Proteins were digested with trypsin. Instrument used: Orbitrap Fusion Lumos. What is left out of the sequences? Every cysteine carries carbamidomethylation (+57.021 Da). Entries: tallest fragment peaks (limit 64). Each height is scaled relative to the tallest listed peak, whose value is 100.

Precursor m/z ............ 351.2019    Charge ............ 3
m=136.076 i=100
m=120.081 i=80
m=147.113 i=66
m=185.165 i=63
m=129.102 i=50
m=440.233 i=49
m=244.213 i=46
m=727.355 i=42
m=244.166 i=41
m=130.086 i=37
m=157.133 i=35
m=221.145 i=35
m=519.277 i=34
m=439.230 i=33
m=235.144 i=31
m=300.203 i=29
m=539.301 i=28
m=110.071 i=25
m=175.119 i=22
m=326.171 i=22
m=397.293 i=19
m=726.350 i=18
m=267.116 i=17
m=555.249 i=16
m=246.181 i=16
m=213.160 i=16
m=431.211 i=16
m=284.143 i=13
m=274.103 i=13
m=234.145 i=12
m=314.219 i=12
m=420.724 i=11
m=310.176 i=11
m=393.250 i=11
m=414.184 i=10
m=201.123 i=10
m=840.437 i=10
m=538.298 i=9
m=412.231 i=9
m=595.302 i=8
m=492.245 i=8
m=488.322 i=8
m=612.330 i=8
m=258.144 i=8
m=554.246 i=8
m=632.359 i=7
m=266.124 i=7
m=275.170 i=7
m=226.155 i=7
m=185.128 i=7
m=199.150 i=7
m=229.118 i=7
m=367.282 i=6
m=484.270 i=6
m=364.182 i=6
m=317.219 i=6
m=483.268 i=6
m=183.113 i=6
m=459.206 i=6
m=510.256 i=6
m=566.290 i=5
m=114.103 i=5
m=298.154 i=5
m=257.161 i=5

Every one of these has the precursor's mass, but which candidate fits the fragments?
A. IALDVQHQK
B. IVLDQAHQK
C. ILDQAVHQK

B; IVLDQAHQK. For the b and y ions, the match counts are 4 for A, 6 for B and 3 for C.

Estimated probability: 0.99
Ion assignments:
| m/z | ion |
|---|---|
| 110.071 | imm(H) |
| 129.102 | y_1-H2O+ |
| 130.086 | y_1-NH3+ |
| 147.113 | y_1+ |
| 185.165 | a_2+ |
| 213.160 | b_2+ |
| 257.161 | y_2-H2O+ |
| 258.144 | y_2-NH3+ |
| 275.170 | y_2+ |
| 412.231 | y_3+ |
| 483.268 | y_4+ |
| 726.350 | y_6+ |